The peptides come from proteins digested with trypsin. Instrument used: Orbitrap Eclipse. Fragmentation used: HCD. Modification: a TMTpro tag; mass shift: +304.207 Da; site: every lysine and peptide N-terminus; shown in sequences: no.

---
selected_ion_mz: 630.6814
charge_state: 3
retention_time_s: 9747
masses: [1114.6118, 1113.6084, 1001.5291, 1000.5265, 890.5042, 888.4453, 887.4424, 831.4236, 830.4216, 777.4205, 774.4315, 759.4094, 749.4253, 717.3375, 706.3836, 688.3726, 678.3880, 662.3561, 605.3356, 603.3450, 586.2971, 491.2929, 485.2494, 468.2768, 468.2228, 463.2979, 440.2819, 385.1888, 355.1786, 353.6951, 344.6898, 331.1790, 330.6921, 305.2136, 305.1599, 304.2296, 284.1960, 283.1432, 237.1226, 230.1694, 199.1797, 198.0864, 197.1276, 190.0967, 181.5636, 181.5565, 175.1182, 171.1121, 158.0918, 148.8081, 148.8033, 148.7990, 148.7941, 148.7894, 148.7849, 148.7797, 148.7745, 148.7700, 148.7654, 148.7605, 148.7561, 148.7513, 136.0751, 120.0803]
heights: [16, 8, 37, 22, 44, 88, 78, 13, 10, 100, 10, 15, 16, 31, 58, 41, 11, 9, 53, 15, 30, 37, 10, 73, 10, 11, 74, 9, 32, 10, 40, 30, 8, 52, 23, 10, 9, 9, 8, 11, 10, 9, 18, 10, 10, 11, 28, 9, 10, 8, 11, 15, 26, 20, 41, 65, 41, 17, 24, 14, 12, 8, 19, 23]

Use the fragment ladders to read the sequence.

From precursor m/z 630.6814 and charge 3+, the neutral mass comes to 1889.022 Da.

y ions in order from the C-terminus, measured from water plus a proton (19.018):
y1 175.1182: +156.1004 = R
y3 485.2494: +310.1312 = a gap that may be F + Y (this step gives no order)
y4 586.2971: +101.0477 = T
y5 717.3375: +131.0404 = M
y6 830.4216: +113.0841 = L/I
y7 887.4424: +57.0208 = G
y8 1000.5265: +113.0841 = L/I
y9 1113.6084: +113.0819 = L/I
Taking the last y ion from MH+ leaves 776.42 = unidentified residues

b series, read from the N-terminus, beginning at a proton (1.007):
b1 491.2929: +490.2856 = W with the terminal +304.21
b2 605.3356: +114.0427 = N
b3 706.3836: +101.0480 = T
b4 777.4205: +71.0369 = A
b5 890.5042: +113.0837 = L/I

Result: WNTALLGLMT<gap 310.1312>R, incomplete where a mass is shown. Read L as L or I.

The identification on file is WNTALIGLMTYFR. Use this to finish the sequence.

Gap 310.1312 -> YF (310.132)
Calculated mass 1889.019 Da; observed 1889.022 Da.

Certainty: 99%
Fragment assignments: y1 (175.1182) | y3 (485.2494) | y4 (586.2971) | y5 (717.3375) | y6 (830.4216) | y7 (887.4424) | y8 (1000.5265) | y9 (1113.6084) | b1 (491.2929) | b2 (605.3356) | b3 (706.3836) | b4 (777.4205) | b5 (890.5042) | y1-NH3 (158.0918) | y2-NH3 (305.1599) | y3-NH3 (468.2228) | b3-H2O (688.3726) | b4-H2O (759.4094) | a1 (463.2979) | a3 (678.3880) | a4 (749.4253) | int IG (171.1121) | int LIG (284.1960) | F immonium (120.0803) | Y immonium (136.0751) | tag ion (305.2136) | y7 M+1 (888.4453)